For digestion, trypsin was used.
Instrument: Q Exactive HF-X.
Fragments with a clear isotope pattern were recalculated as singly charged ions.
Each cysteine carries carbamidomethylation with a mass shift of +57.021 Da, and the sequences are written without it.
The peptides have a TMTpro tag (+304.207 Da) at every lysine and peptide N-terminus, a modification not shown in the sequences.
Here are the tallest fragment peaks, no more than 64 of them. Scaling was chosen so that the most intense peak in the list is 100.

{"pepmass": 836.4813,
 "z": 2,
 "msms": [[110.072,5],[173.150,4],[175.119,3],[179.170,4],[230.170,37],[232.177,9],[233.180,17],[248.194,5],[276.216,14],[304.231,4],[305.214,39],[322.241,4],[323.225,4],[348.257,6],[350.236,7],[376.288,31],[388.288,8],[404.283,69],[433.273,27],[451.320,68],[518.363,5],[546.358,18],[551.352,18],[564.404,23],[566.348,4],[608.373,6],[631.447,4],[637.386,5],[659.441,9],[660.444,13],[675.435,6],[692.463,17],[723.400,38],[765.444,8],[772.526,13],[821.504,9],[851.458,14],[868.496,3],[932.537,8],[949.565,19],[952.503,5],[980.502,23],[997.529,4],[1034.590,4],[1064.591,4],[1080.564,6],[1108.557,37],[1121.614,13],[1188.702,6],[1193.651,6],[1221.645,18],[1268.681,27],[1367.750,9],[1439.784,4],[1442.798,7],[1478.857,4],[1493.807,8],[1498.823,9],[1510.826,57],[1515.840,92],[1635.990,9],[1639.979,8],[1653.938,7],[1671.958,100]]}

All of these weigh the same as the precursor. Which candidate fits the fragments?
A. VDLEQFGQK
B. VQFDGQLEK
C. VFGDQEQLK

Final answer: C, VFGDQEQLK.

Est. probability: 99%
Interpreted peaks: tag ion at 305.214, a1 at 376.288, b1 at 404.283, y1 at 451.320, b2 at 551.352, y2 at 564.404, b3 at 608.373, y3-NH3 at 675.435, y3 at 692.463, b4 at 723.400, y4 at 821.504, b5 at 851.458, y5-NH3 at 932.537, y5 at 949.565, a6 at 952.503, b6 at 980.502, y6 at 1064.591, a7 at 1080.564, b7 at 1108.557, y7 at 1121.614, a8 at 1193.651, b8 at 1221.645, y8 at 1268.681, parent at 1671.958